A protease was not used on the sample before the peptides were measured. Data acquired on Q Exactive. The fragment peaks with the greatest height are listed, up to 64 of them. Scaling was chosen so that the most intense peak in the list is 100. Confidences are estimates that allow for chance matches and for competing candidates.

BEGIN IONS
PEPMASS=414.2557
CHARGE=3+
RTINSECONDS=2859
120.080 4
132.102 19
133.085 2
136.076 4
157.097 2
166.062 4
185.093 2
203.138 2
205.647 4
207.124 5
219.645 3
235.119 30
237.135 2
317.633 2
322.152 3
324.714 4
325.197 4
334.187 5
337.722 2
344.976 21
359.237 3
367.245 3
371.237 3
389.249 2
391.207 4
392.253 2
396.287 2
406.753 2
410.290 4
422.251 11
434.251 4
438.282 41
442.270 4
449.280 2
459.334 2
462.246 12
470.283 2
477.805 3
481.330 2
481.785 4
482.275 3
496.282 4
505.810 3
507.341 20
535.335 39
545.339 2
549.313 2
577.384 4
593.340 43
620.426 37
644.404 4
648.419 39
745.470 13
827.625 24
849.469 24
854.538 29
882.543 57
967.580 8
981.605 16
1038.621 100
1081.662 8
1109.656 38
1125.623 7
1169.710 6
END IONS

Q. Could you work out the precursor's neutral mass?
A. Subtract 1.00728 from the m/z and multiply the result by 3: 1239.745 Da.

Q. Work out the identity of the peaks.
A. y1 +L at 132.102, y2 +A at 203.138, y5 +HVG at 496.282, y6 +P at 593.340, y11 at 1169.710, b3 +APR at 325.197, b4 +L at 438.282, b4^2+ at 219.645, b5 +P at 535.335, b6 +L at 648.419, b6^2+ at 324.714, b7 +P at 745.470, b9 +HV at 981.605, b10 +G at 1038.621, b11 +A at 1109.656, a4 at 410.290, a5 at 507.341, a6 at 620.426, a11 at 1081.662, internal-VG at 157.097, internal-PH-28 at 207.124, internal-PH at 235.119, internal-HV at 237.135, internal-PHV at 334.187, internal-PRL at 367.245, internal-PHVG at 391.207, internal-PHVGA at 462.246, internal-PRLPL at 577.384

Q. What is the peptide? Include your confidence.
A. APRLPLPHVGAL (prob. 0.99)

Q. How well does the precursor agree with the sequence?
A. The theoretical value, m/z 414.2557, yields a relative error of +0.1 ppm.

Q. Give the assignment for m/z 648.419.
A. The peak at m/z 648.419 comes from b6, that is, the first 6 residues (APRLPL), charge 1+.

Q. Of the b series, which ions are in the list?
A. b3, b4, b5, b6, b7, b9, b10 and b11.

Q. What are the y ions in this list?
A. y1, y2, y5, y6 and y11.